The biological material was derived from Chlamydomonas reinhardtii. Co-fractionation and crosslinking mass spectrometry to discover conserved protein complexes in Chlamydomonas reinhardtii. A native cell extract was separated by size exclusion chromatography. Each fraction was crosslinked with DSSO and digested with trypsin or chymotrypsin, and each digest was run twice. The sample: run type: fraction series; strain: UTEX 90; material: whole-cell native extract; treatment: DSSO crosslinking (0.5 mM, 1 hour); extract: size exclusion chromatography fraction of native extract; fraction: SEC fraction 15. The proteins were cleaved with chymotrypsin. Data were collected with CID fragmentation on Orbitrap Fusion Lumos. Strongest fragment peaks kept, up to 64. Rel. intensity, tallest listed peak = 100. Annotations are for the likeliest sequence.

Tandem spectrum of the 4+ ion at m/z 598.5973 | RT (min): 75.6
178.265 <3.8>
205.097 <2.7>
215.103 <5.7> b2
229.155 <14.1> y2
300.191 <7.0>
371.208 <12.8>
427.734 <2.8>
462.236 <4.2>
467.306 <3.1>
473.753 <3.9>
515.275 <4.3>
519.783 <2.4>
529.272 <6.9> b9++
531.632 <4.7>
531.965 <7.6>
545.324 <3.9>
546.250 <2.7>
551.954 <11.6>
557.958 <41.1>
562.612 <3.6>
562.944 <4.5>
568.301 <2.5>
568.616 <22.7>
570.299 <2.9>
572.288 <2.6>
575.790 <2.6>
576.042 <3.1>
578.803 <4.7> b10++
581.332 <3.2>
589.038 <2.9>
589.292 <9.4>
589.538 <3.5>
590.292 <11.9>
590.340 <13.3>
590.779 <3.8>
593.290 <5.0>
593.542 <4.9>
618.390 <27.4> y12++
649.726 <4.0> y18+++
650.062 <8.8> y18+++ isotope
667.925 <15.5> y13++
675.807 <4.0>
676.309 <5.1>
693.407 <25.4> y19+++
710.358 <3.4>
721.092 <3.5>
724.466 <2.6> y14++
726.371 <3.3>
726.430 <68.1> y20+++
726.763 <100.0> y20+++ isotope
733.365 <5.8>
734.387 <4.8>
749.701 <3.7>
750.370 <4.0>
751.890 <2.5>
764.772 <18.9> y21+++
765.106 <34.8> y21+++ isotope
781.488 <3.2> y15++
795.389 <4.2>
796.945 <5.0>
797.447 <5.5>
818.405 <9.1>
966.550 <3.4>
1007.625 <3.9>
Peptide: VDVMKEQNIVPGIKVDKGLVPL
Confidence: fairly confident, 90%
Modified residues: none
Molecular formula: C108H187N27O31S
Matched intensity: 54%
Cleavages seen: 9 of 21
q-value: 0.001
From protein: Fructose-bisphosphate aldolase 1, chloroplastic (ALDCHL, Q42690)
Organism: Chlamydomonas reinhardtii
Measured neutral mass: 2390.360 Da
Order taken from the database: K5-Q7, P11-V20, P21-L22